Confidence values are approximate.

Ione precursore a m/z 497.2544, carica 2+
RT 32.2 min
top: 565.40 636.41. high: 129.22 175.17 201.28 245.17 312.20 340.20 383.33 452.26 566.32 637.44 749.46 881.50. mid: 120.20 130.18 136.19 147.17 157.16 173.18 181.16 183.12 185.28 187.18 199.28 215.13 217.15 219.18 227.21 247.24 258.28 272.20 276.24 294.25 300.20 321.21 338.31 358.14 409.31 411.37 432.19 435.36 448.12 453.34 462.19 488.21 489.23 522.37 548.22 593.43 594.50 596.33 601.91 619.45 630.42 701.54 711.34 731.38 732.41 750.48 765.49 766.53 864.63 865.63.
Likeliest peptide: EDIALNYR (very strong)
Elemental formula: C43H68N12O15
Calculated monoisotopic mass: 992.4927 Da
Bonds covered: 7 of 7
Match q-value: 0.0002
Protein's organism: Homo sapiens
Order not fixed by the main ion series: none
Ions assigned: imm(Y) 136.19, y(1)-H2O 157.16, y(1) 175.17, a(2) 217.15, b(2)-H2O 227.21, b(2) 245.17, y(2)-NH3 321.21, y(2) 338.31, b(3)-H2O 340.20, b(3) 358.14, b(4)-H2O 411.37, y(3) 452.26, y(4) 565.40, y(4) iso1 566.32, y(5)-NH3 619.45, y(5) 636.41, y(5) iso1 637.44, y(6)-NH3 732.41, y(6) 749.46, y(6) iso1 750.48, y(7) 864.63

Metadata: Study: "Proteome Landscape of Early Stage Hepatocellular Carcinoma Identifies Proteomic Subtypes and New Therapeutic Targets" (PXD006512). organism=Homo sapiens. For digestion, trypsin was used. For these measurements the instrument was Orbitrap Fusion and fragmentation was done by HCD. Fragment m/z values are accurate only to about 0.5.